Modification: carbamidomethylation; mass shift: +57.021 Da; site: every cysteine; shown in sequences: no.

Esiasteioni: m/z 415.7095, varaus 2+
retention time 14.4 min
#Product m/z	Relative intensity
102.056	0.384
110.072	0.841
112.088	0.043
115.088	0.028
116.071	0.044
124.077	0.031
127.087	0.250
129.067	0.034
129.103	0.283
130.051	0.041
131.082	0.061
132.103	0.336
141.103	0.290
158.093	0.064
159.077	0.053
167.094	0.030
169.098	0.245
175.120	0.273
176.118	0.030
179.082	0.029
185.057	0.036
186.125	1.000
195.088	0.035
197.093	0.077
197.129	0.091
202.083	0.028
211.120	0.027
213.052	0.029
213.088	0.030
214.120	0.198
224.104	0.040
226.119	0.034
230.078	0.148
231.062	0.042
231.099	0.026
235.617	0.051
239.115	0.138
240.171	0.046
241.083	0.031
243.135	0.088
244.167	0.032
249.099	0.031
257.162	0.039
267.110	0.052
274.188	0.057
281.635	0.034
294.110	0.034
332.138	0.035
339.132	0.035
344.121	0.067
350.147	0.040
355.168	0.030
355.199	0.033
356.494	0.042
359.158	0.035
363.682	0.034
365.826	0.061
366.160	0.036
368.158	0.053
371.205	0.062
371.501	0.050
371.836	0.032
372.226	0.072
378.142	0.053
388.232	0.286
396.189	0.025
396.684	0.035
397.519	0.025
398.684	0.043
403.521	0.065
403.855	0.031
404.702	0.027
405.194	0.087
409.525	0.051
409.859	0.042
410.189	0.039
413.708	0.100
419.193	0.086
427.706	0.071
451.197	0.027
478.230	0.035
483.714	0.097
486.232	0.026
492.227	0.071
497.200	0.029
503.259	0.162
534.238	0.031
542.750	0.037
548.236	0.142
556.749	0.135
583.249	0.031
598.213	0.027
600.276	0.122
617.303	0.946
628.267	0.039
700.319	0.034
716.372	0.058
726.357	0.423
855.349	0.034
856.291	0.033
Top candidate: NVNDNVR
Conf.: very strong
Chemical formula: C32H55N13O13 | Calculated monoisotopic mass: 829.4042 Da | Precursor mass error: +0.3 ppm | Share of listed intensity explained: 34% | Backbone bonds with an ion: 6 of 6 | From protein: Vitellogenin domain-containing protein (Bm14109, A0A4E9FEZ1) | Species: Brugia malayi | Neutral mass: 829.404 Da | Residues whose order the peaks leave open: none
Annotation:
ion	m/z
a2	186.125
y5	617.303
y3	388.232
y1	175.120
b2	214.120
y4	503.259
y5-NH3	600.276
b2-NH3	197.093
NDN internal	344.121
y1-NH3	158.093
y3-NH3	371.205
y6	716.372
y2	274.188
immonium R-NH3	112.088
y2-NH3	257.162
y4-NH3	486.232

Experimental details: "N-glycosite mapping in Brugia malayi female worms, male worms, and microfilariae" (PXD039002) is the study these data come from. Biological source: Brugia malayi. Sample details: material: whole worms; time: adult male; treatment: PNGase F deglycosylation in 18O water; extract: total tryptic peptides (no enrichment). Protease used: trypsin. The data come from Q Exactive.